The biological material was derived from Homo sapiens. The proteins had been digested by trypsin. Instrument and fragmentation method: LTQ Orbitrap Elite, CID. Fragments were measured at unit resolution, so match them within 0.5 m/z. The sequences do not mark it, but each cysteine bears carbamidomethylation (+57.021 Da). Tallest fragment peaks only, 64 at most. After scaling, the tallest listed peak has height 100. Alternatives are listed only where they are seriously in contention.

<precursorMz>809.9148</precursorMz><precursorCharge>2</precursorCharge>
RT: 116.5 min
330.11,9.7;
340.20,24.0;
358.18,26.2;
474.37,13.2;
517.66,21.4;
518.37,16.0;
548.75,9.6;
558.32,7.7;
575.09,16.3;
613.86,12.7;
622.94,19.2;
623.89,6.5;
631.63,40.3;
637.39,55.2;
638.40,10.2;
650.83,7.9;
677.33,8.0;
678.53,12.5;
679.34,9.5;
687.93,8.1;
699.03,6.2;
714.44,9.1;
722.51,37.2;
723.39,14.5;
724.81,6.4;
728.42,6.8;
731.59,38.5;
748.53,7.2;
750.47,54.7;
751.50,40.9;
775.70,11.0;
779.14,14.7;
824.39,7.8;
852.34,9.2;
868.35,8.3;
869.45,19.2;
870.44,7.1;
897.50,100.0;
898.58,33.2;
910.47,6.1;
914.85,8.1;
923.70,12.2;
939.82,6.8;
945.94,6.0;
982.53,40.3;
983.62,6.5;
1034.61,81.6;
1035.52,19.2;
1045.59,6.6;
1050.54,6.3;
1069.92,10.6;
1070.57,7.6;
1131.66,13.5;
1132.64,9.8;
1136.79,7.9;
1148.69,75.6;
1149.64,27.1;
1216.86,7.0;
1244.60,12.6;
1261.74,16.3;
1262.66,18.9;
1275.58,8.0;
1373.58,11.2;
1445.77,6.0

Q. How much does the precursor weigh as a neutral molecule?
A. 1617.815 Da, i.e. (m/z − 1.00728) × 2.

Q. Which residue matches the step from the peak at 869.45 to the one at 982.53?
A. The gap comes to 113.08. The residue that fits is leucine or isoleucine (L/I), residue mass 113.08.

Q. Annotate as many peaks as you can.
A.
  474.37 y4
  637.39 y5 +Y
  750.47 y6 +L
  897.50 y7 +F
  1034.61 y8 +H
  1148.69 y9 +N
  575.09 y9^2+
  1261.74 y10 +L
  631.63 y10^2+
  731.59 y12^2+ +SL
  358.18 b3 +(+27.99)-ESL
  869.45 b7
  982.53 b8 +L
  1373.58 b11 +YEV
  1131.66 y9-NH3
  1244.60 y10-NH3
  340.20 b3-H2O
  330.11 a3
  722.51 b6 or y12-H2O^2+
  638.40 y5 isotope
  870.44 b7 isotope
  898.58 y7 isotope
  983.62 b8 isotope
  1035.52 y8 isotope
  1132.64 y9-NH3 isotope
  1149.64 y9 isotope

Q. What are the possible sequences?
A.
* (+27.99)-ESLLNHFLYEVAR [85%]

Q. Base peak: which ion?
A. The signal at m/z 897.50 corresponds to y7, namely the last 7 residues (FLYEVAR), charge 1+.